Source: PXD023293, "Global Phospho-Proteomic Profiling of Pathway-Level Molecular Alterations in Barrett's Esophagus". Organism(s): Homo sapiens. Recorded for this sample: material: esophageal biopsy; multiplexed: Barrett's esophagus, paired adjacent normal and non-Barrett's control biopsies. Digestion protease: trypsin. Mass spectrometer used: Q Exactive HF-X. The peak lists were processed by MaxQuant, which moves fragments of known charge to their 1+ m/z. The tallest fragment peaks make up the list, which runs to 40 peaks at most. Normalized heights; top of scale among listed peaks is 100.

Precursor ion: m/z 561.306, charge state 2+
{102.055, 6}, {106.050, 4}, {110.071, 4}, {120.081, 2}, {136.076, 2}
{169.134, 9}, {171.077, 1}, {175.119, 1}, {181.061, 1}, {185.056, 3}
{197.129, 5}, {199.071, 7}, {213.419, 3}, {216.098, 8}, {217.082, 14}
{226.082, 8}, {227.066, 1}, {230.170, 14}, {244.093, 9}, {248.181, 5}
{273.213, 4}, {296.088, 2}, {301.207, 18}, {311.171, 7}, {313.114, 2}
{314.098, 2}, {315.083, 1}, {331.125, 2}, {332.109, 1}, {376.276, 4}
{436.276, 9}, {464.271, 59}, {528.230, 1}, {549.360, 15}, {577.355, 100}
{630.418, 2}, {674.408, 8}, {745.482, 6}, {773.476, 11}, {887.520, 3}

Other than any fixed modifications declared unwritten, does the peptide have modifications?
Reportable modification: yes; a TMT 6/10/11-plex tag on the N-terminus.

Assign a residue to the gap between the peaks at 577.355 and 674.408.
For a gap of 97.053, the match is proline (P), with residue mass 97.053.

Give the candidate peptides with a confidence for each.
(tmt)-AYLPVNES (prob. 99%)

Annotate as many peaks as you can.
106.05 is y1, 301.21 is b1, 464.27 is b2, 577.36 is b3, 674.41 is b4, 773.48 is b5, 887.52 is b6, 217.08 is y2-H2O, 331.13 is y3-H2O, 332.11 is y3-NH3, 528.23 is y5-NH3, 273.21 is a1, 436.28 is a2, 549.36 is a3, 745.48 is a5, 169.13 is internal PV-CO, 197.13 is internal PV, 216.10 is internal NE-CO, 226.08 is internal NE-H2O, 244.09 is internal NE, 311.17 is internal PVN, 102.06 is imm. E, 136.08 is imm. Y, 230.17 is cleaved tag

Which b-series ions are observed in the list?
b1, b2, b3, b4, b5 and b6.